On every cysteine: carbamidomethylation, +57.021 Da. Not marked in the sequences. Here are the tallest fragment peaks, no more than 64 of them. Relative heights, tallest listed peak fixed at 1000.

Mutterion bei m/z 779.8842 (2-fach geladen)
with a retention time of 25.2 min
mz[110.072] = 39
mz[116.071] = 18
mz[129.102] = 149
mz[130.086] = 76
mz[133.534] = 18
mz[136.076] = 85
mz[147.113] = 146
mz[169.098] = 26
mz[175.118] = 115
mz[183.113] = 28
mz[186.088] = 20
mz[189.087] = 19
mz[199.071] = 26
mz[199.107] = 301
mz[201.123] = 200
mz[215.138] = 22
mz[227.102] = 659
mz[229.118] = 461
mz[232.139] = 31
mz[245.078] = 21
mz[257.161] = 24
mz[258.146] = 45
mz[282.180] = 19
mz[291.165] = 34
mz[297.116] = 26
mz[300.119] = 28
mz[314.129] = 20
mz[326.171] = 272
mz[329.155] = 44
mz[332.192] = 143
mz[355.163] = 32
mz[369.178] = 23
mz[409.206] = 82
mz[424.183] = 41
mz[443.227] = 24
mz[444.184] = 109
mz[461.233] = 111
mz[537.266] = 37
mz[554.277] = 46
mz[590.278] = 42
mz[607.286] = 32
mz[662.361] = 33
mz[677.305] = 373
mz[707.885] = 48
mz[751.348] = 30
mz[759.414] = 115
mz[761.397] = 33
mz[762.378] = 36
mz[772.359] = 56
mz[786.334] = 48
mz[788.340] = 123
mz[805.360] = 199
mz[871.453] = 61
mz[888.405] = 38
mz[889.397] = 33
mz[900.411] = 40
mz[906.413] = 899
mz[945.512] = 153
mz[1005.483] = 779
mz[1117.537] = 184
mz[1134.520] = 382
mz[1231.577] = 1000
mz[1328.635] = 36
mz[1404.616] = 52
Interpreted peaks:
ion	m/z
y1	147.113
y3	332.192
y4	461.233
y5	590.278
y6	677.305
y7	805.360
y8	906.413
y9	1005.483
y10	1134.520
y11	1231.577
b2	229.118
b5	554.277
y1-H2O	129.102
y1-NH3	130.086
y2-H2O	257.161
y2-NH3	258.146
y4-H2O	443.227
y7-NH3	788.340
y8-H2O	888.405
y8-NH3	889.397
y11-H2O++	607.286
a2	201.123
internal-GQ	186.088
internal-PE-CO	199.107
internal-PE	227.102
internal-VPE	326.171
Likeliest peptide: LDVPEVTQSEEGQK
Probability correct: 0.99
Modifications: none
Elemental formula: C65H107N17O27
Theoretical neutral mass: 1557.7522 Da
Bonds covered: 11 of 13
Species: Apis mellifera

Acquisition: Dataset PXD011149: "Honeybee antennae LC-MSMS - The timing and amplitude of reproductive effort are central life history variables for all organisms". The origin of the sample is Apis mellifera. Cleaved with trypsin. The instrument used was Q Exactive.